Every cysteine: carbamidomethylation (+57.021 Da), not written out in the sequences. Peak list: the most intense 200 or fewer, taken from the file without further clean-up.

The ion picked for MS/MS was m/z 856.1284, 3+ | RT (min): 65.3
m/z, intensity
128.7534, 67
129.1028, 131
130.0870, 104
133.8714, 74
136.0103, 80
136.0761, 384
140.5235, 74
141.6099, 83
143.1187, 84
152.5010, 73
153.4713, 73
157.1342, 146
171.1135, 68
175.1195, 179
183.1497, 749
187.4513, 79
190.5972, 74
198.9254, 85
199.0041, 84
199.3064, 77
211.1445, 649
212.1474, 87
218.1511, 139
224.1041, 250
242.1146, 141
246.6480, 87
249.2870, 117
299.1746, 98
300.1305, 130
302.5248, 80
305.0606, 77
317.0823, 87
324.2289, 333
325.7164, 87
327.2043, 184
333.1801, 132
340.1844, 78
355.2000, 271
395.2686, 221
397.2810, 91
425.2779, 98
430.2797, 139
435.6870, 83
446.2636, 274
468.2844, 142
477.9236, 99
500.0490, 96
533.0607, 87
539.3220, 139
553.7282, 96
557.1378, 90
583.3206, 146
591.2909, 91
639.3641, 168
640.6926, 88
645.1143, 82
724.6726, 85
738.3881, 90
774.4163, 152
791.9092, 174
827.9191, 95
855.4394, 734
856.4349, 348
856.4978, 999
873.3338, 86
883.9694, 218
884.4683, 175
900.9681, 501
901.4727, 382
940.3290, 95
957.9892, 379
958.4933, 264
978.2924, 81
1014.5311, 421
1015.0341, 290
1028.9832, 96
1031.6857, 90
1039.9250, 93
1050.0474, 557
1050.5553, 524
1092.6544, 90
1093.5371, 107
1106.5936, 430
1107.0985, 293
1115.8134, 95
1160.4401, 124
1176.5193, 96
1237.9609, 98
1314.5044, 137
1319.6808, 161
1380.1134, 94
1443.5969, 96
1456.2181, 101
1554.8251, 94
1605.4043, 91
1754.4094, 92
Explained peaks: y1-H2O (129.1028), y1-NH3 (130.0870), b2-H2O (224.1041), b2 (242.1146), int(AIN) (299.1746), int(PIL) (324.2289), a3 (327.2043), y3 (333.1801), b3 (355.2000), int(PILA) (395.2686), y4 (446.2636), b4 (468.2844), b5 (539.3220), y5 (583.3206), int(PENLH) (591.2909), y13^2 (738.3881), y16^2 (900.9681), y16^2 iso1 (901.4727), y17^2 (957.9892), y17^2 iso1 (958.4933), y18^2 (1014.5311), y18^2 iso1 (1015.0341), y19^2 (1050.0474), y19^2 iso1 (1050.5553), y20^2 (1106.5936), y20^2 iso1 (1107.0985), y12 (1319.6808)
Shortlist:
#1 [+43.0058]-TPILAINPIDRPGEPENLHIADK	99%
Mods: carbamylation on the N-terminus
Formula: C113H184N32O36
Theoretical neutral mass: 2565.3551 Da
Precursor error: +3.2 ppm

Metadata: Organism of origin: Homo sapiens. The sample: clinical group: histologically normal; time: adult; material: heart; extract: basic reversed-phase peptide fractionation; method: basic reversed-phase fractionation, LTQ Orbitrap Elite; fraction: 20. Proteins were cut into peptides with trypsin. Fragmentation was carried out by HCD.